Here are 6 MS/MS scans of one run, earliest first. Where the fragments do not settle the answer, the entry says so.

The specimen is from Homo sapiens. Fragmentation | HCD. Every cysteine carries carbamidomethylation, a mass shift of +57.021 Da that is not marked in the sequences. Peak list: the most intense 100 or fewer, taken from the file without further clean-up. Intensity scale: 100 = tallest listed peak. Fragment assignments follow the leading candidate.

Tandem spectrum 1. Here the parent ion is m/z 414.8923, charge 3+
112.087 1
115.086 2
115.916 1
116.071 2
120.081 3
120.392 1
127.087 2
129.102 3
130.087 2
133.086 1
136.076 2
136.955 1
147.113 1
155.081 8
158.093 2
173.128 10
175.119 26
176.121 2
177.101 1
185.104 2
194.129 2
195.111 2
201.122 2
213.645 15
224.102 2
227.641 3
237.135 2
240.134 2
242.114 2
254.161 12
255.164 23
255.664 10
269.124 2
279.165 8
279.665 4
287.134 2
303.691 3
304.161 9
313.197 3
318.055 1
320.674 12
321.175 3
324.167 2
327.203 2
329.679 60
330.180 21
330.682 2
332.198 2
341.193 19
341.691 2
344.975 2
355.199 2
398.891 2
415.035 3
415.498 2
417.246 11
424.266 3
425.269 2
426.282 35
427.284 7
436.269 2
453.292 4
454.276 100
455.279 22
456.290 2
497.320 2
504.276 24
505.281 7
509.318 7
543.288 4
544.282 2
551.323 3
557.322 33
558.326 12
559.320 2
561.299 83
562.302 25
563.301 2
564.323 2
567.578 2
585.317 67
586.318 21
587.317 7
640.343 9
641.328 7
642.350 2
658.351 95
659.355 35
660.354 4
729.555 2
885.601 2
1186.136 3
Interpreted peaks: 175.119 y1 +R, 304.161 y2 +E, 417.246 y3 +L, 504.276 y4 +S, 561.299 y5 +G, 658.351 y6 +P, 329.679 y6 2+, 254.161 b2 +PR, 341.193 b3 +S, 454.276 b4 +L, 227.641 b4 2+, 585.317 b5 +M, 158.093 y1-NH3, 287.134 y2-NH3, 543.288 y5-H2O, 640.343 y6-H2O, 641.328 y6-NH3, 320.674 y6-H2O 2+, 237.135 b2-NH3, 324.167 b3-NH3, 436.269 b4-H2O, 313.197 a3, 426.282 a4, 557.322 a5, 127.087 int(PG-CO), 155.081 int(PG), 173.128 int(SL-CO), 201.122 int(SL), 224.102 int(PGS-H2O), 242.114 int(PGS), 355.199 int(PGSL), 112.087 immonium R-NH3, 176.121 y1 iso1, 321.175 y6-H2O 2+ iso1, 330.180 y6 2+ iso1, 330.682 y6 2+ iso2, 427.284 a4 iso1, 455.279 b4 iso1, 505.281 y4 iso1, 558.326 a5 iso1, 562.302 y5 iso1, 563.301 y5 iso2, 586.318 b5 iso1, 587.317 b5 iso2, 659.355 y6 iso1, 660.354 y6 iso2
Peptide matches:
  PRSLMPGSLER, confident
Formula: C52H91N17O16S
Monoisotopic mass: 1241.6550 Da
Source protein: Histo-blood group ABO system transferase (ABO, P16442)
Measured neutral mass: 1241.655 Da

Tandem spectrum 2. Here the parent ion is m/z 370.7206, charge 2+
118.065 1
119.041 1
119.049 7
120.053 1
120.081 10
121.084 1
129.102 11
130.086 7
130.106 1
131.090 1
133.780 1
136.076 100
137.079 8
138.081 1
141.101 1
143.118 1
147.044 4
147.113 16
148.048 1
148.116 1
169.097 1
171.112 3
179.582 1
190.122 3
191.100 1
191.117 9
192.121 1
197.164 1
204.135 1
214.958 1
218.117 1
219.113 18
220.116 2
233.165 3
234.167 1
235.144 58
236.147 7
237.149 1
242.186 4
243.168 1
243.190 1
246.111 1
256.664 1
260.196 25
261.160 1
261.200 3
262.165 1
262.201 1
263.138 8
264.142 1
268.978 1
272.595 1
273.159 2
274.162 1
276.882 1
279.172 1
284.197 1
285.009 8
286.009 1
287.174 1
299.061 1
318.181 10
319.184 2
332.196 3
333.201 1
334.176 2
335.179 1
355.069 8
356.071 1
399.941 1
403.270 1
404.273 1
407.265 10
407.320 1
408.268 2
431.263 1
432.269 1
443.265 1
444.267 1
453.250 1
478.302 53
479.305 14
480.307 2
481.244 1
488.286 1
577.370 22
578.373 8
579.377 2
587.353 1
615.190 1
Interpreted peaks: 147.113 y1 +K, 260.196 y2 +L, 407.265 y3 +F, 478.302 y4 +A, 577.370 y5 +V, 263.138 b2 +YV, 334.176 b3 +A, 481.244 b4 +F, 129.102 y1-H2O, 130.086 y1-NH3, 242.186 y2-H2O, 243.168 y2-NH3, 235.144 a2, 453.250 a4, 143.118 int(VA-CO), 171.112 int(VA), 191.117 int(AF-CO), 219.113 int(AF), 233.165 int(FL-CO), 261.160 int(FL), 318.181 int(VAF), 332.196 int(AFL), 431.263 int(VAFL), 120.081 immonium F, 136.076 immonium Y, 121.084 immonium F iso1, 130.106 y1-H2O iso1, 131.090 y1-NH3 iso1, 137.079 immonium Y iso1, 138.081 immonium Y iso2, 148.116 y1 iso1, 192.121 int(AF-CO) iso1, 220.116 int(AF) iso1, 234.167 int(FL-CO) iso1, 236.147 a2 iso1, 237.149 a2 iso2, 243.190 y2-H2O iso1, 261.200 y2 iso1, 262.165 int(FL) iso1, 262.201 y2 iso2, 264.142 b2 iso1, 319.184 int(VAF) iso1, 333.201 int(AFL) iso1, 335.179 b3 iso1, 408.268 y3 iso1, 432.269 int(VAFL) iso1, 479.305 y4 iso1, 480.307 y4 iso2, 578.373 y5 iso1, 579.377 y5 iso2
Peptide matches:
  YVAFLK, confident
Formula: C38H57N7O8
Monoisotopic mass: 739.4269 Da
Measured neutral mass: 739.427 Da

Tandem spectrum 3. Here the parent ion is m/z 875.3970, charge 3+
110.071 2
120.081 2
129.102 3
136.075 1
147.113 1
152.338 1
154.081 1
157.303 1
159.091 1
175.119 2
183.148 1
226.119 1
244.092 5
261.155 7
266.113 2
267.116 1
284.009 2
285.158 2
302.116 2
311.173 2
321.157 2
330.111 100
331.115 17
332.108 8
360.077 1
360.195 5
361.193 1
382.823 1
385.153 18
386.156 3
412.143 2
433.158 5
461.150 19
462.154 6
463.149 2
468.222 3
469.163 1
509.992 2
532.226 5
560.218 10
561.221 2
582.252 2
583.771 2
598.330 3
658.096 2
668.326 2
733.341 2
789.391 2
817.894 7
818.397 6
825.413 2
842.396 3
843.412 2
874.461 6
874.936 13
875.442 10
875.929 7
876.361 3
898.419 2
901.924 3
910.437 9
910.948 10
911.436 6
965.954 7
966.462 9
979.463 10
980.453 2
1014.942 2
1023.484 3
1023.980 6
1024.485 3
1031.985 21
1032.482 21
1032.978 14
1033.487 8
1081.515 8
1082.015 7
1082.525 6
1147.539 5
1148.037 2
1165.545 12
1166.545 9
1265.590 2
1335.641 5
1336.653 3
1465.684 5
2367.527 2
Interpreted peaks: 147.113 y1 +K, 261.155 y2 +N, 598.330 y5 +SHL, 842.396 y7 +DE, 979.463 y8 +H, 1165.545 y9 +W, 1335.641 y11 +AV, 668.326 y11 2+, 789.391 y13 2+ +IE, 817.894 y14 2+ +G, 910.437 y16 2+ +AN, 1031.985 y18 2+ +DQ, 1081.515 y19 2+ +V, 129.102 y1-H2O, 1147.539 y9-H2O, 901.924 y16-NH3 2+, 965.954 y17-NH3 2+, 332.108 int(DES), 110.071 immonium H, 159.091 immonium W, 818.397 y14 2+ iso1, 966.462 y17-NH3 2+ iso1, 1032.482 y18 2+ iso1, 1032.978 y18 2+ iso2, 1033.487 y18 2+ iso3, 1082.015 y19 2+ iso1, 1082.525 y19 2+ iso2, 1166.545 y9 iso1, 1336.653 y11 iso1
Peptide matches:
  Q[+0.9840]AMMVDQANGIEAVWHDESHLNK, probable
  QAMMVDQANGIEAVWHDESHLNK with an M+1 precursor, unlikely
Formula: C111H170N32O38S2
Monoisotopic mass: 2623.1795 Da
Source protein: Histo-blood group ABO system transferase (ABO, P16442)
Measured neutral mass: 2623.169 Da

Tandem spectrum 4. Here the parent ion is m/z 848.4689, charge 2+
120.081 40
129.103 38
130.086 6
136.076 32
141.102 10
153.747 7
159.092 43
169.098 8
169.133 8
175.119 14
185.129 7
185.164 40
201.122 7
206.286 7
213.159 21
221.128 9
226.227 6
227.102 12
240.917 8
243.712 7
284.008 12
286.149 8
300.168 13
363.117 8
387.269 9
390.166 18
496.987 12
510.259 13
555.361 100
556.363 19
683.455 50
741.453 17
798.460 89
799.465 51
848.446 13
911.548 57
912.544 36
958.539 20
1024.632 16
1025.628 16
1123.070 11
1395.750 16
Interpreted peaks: 175.119 y1 +R, 387.269 y3 +VL, 555.361 y5 +PA, 741.453 y6 +W, 798.460 y7 +G, 911.548 y8 +L, 1024.632 y9 +L, 1395.750 y12 +DQQ, 300.168 b2 +LW, 141.102 int(PA-CO), 169.098 int(PA), 185.164 int(VL-CO), 213.159 int(VL), 159.092 immonium W, 556.363 y5 iso1, 799.465 y7 iso1, 912.544 y8 iso1, 1025.628 y9 iso1
Peptide matches:
  LWDQQLLGWPAVLR with an M+1 precursor, likely
  LWDQ[+0.9840]QLLGWPAVLR, unlikely
  LWDQQ[+0.9840]LLGWPAVLR, unlikely
Source protein: Histo-blood group ABO system transferase (ABO, P16442)
Measured neutral mass: 1694.923 Da (M+1 peak)

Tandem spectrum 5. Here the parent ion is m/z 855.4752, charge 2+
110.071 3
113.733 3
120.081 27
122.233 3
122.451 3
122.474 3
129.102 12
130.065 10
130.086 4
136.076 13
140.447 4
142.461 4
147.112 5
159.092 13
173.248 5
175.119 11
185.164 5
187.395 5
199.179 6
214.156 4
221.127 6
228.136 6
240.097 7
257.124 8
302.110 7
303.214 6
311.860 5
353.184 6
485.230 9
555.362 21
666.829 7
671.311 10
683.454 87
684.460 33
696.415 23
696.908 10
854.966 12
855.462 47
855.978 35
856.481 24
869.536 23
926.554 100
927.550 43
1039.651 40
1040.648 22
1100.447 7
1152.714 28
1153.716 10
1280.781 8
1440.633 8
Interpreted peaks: 147.112 y1 +K, 303.214 y2 +R, 683.454 y6, 869.536 y7 +W, 926.554 y8 +G, 1039.651 y9 +L, 1152.714 y10 +L, 1280.781 y11 +Q, 302.110 b2 +WD, 671.311 b5 +QQL, 129.102 y1-H2O, 130.086 y1-NH3, 696.415 y12-NH3 2+, 257.124 int(QQ), 159.092 immonium W, 684.460 y6 iso1, 927.550 y8 iso1, 1040.648 y9 iso1, 1153.716 y10 iso1
Peptide matches:
  WDQQLLGWPAVLRK, confident
Formula: C81H124N22O19
Monoisotopic mass: 1708.9413 Da
Source protein: Histo-blood group ABO system transferase (ABO, P16442)
Measured neutral mass: 1708.936 Da

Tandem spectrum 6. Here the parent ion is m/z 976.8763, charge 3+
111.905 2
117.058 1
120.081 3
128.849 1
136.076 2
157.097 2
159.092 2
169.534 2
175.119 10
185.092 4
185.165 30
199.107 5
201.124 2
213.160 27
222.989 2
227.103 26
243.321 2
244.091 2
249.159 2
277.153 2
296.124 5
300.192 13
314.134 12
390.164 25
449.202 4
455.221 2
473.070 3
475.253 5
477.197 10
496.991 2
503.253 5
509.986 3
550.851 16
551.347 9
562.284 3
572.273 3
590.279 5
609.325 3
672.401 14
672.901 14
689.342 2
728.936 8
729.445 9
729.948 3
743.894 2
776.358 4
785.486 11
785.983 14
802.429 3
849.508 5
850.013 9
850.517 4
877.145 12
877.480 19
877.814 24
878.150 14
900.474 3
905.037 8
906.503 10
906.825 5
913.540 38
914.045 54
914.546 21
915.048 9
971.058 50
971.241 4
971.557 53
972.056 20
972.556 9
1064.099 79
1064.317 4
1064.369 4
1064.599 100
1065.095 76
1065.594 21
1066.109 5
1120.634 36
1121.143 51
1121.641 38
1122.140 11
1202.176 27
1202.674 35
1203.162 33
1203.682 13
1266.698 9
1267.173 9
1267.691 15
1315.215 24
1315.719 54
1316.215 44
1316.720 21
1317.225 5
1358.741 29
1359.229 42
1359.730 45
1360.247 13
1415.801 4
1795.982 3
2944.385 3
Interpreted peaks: 849.508 y14 2+, 913.540 y15 2+ +Q, 971.058 y16 2+ +D, 1064.099 y17 2+ +W, 1120.634 y18 2+ +L, 1202.176 y19 2+ +Y, 1266.698 y20 2+ +E, 1315.215 y21 2+ +P, 877.145 y21 3+, 1358.741 y22 2+ +S, 213.160 b2 +VL, 300.192 b3 +S, 689.342 b6 +PEY, 802.429 b7 +L, 905.037 y15-NH3 2+, 185.165 a2, 157.097 int(SP-CO), 185.092 int(SP), 199.107 int(PE-CO), 201.124 int(LS), 227.103 int(PE), 244.091 int(DQ), 249.159 int(YL-CO), 277.153 int(YL), 296.124 int(SPE-H2O), 314.134 int(SPE), 390.164 int(PEY), 477.197 int(SPEY), 503.253 int(PEYL), 120.081 immonium F, 136.076 immonium Y, 159.092 immonium W, 850.013 y14 2+ iso1, 850.517 y14 2+ iso2, 877.480 y21 3+ iso1, 877.814 y21 3+ iso2, 878.150 y21 3+ iso3, 914.045 y15 2+ iso1, 914.546 y15 2+ iso2, 915.048 y15 2+ iso3, 971.557 y16 2+ iso1, 972.056 y16 2+ iso2, 972.556 y16 2+ iso3, 1064.599 y17 2+ iso1, 1065.095 y17 2+ iso2, 1065.594 y17 2+ iso3, 1121.143 y18 2+ iso1, 1121.641 y18 2+ iso2, 1122.140 y18 2+ iso3, 1202.674 y19 2+ iso1, 1315.719 y21 2+ iso1, 1316.215 y21 2+ iso2, 1316.720 y21 2+ iso3
Peptide matches:
  VLSPEYLWDQQ[+0.9840]LLGWPAVLRKLRF, likely
  VLSPEYLWDQ[+0.9840]QLLGWPAVLRKLRF, unlikely
These differ only in where the modification sits.
Source protein: Histo-blood group ABO system transferase (ABO, P16442)
Measured neutral mass: 2927.607 Da